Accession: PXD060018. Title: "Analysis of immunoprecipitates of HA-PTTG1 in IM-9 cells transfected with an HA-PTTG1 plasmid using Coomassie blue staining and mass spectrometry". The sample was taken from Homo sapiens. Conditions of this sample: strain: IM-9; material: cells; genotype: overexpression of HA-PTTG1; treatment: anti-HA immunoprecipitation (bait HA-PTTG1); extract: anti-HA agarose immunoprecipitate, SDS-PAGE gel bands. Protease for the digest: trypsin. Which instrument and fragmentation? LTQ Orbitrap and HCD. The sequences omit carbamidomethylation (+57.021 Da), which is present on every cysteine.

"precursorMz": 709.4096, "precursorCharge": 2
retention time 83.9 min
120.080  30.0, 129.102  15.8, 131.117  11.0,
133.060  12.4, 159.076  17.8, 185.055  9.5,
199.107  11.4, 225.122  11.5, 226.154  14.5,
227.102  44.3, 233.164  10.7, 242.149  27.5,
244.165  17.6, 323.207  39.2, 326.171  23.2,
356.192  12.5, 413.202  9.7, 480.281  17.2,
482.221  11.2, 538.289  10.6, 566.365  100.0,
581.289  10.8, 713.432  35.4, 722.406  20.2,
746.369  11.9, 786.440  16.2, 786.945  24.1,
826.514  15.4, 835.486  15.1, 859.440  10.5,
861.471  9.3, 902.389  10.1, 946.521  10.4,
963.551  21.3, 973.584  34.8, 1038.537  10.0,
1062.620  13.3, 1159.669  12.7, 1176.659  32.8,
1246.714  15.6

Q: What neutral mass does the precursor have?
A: Computed: 1416.805 Da. Method: (m/z − 1.00728) × 2.

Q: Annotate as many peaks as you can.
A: y4 at 538.289; y6 +AL at 722.406; y7 +I at 835.486; y8 +Q at 963.551; y9 +V at 1062.620; y10 +N at 1176.659; b2 +LQ at 242.149; b3 +N at 356.192; y1-H2O at 129.102; y8-NH3 at 946.521; b2-NH3 at 225.122

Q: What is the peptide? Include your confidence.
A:
1) LQNVQIALDYLK (99%)

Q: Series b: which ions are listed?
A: b2 and b3.

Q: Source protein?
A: Dystonin (DST, Q03001), residues 93 to 104.

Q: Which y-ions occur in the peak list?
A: y4, y6, y7, y8, y9 and y10.